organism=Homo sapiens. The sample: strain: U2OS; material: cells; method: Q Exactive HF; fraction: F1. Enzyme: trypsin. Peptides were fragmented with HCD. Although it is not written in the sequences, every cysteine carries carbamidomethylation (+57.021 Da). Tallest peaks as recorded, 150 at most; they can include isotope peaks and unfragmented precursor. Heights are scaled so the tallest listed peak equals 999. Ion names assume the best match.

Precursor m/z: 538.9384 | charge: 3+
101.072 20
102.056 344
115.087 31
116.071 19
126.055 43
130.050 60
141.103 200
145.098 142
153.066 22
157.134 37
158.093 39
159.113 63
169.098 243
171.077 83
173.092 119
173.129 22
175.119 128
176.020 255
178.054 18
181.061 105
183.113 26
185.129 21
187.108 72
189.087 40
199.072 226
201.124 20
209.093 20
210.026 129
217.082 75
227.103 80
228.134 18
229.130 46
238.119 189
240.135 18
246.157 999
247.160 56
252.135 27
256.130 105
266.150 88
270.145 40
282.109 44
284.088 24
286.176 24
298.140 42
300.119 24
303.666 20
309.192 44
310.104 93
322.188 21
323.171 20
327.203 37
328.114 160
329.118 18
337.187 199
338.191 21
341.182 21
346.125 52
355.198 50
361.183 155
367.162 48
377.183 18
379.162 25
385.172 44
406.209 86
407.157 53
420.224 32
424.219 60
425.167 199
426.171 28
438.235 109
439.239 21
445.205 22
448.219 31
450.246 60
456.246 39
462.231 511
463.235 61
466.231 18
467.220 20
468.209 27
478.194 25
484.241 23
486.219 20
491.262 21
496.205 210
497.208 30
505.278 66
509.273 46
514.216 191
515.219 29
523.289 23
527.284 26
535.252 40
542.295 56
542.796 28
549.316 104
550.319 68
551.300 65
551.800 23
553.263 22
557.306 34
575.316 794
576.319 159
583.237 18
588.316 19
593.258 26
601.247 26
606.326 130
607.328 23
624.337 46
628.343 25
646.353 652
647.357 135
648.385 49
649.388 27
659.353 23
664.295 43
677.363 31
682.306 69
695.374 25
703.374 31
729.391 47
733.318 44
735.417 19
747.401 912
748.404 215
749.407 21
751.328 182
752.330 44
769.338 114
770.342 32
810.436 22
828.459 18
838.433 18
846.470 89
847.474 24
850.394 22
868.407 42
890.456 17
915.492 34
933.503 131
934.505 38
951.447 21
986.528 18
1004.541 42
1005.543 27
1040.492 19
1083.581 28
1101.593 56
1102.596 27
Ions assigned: y1 +R 175.119 | y2 +A 246.157 | y3 +D 361.183 | y4 +T 462.231 | y5 +L 575.316 | y6 +A 646.353 | y7 +T 747.401 | y8 +V 846.470 | y9 +S 933.503 | y10 +A 1004.541 | y11 +P 1101.593 | y11^2+ 551.300 | b2 +ES 217.082 | b3 +E 346.125 | b5 +PA 514.216 | b7 +PA 682.306 | b8 +S 769.338 | b9 +V 868.407 | b11 +TA 1040.492 | y1-NH3 158.093 | y2-NH3 229.130 | y4-NH3 445.205 | y5-H2O 557.306 | y6-H2O 628.343 | y7-H2O 729.391 | y8-H2O 828.459 | y9-H2O 915.492 | y10-H2O 986.528 | y11-H2O 1083.581 | y11-H2O^2+ 542.295 | b2-H2O 199.072 | b3-H2O 328.114 | b4-H2O 425.167 | b5-H2O 496.205 | b6-H2O 593.258 | b7-H2O 664.295 | b8-H2O 751.328 | b9-H2O 850.394 | b10-H2O 951.447 | a1 102.056 | a2 189.087 | a5 486.219 | int PA-CO 141.103 | int TA-CO 145.098 | int AL-CO 157.134 | int SV-CO 159.113 | int PA 169.098 | int TA 173.092 | int VT-CO 173.129 | int VT-H2O 183.113 | int AL 185.129 | int SV 187.108 | int VT 201.124 | int EP-H2O 209.093 | int EP 227.103 | int PAS-H2O 238.119 | int APA 240.135 | int PAS 256.130 | int PAP 266.150 | int TAL 286.176 | int EPA 298.140 | int PAPA 337.187 | int PASV 355.198 | int SEPA 385.172 | int PAPAS 424.219 | int PASVT 456.246 | int PAPASV 523.289 | int PASVTA 527.284 | y2 isotope 247.160 | b3-H2O isotope 329.118 | int PAPA isotope 338.191 | b4-H2O isotope 426.171 | y4 isotope 463.235 | b5-H2O isotope 497.208 | b5 isotope 515.219 | y11-H2O^2+ isotope 542.796 | y11^2+ isotope 551.800 | y5 isotope 576.319 | y6 isotope 647.357 | y7 isotope 748.404 | y7 2nd isotope 749.407 | b8-H2O isotope 752.330 | b8 isotope 770.342 | y8 isotope 847.474 | y9 isotope 934.505 | y10 isotope 1005.543 | y11 isotope 1102.596
Interpretation: ESEPAPASVTALTDAR
Est. probability: 99%
PTMs: none
Intensity explained: 78%
Cleavages seen: 13 of 15
Source protein: Heat shock factor protein 1 (HSF1, Q00613)
Protein positions: 337-352
Measured neutral mass: 1613.793 Da